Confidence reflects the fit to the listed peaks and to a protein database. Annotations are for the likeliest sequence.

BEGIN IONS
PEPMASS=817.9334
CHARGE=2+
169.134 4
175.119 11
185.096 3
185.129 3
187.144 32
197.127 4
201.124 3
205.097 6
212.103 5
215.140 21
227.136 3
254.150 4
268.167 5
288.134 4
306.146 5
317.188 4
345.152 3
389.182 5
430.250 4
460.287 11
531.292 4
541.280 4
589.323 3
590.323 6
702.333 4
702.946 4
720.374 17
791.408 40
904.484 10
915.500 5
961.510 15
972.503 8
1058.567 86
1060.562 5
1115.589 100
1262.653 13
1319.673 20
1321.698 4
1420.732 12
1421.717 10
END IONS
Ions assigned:
- 175.12: y1 +R
- 460.29: y4 +TAL
- 589.32: y5 +E
- 720.37: y6 +M
- 791.41: y7 +A
- 904.48: y8 +L
- 961.51: y9 +G
- 1058.57: y10 +P
- 1115.59: y11 +G
- 1262.65: y12 +F
- 1319.67: y13 +G
- 1420.73: y14 +T
- 215.14: b2 +TL
- 915.50: b10
- 197.13: b2-H2O
- 187.14: a2
- 185.13: internal LA
- 205.10: internal GF
- 212.10: internal GPG
- 268.17: internal PGL
- 288.13: internal TGF-H2O
- 306.15: internal TGF
Candidate sequences:
1. TLTGFGPGLAMETALR (secure, 99%)
PTMs: none
Molecular formula: C72H119N19O22S
From protein: Mediator of RNA polymerase II transcription subunit 13 (MED13, Q9UHV7)
Species: Homo sapiens
Stretches of unproven order: T1-L2, T13-L15

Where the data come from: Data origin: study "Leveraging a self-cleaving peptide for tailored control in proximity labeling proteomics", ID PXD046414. Sample species: Homo sapiens. Conditions of this sample: material: cells; extract: streptavidin pull-down of biotinylated proteins. The digestion used trypsin. The instrument was Q Exactive HF. Processing: isotope clusters collapsed and converted to charge 1; other peaks left as measured.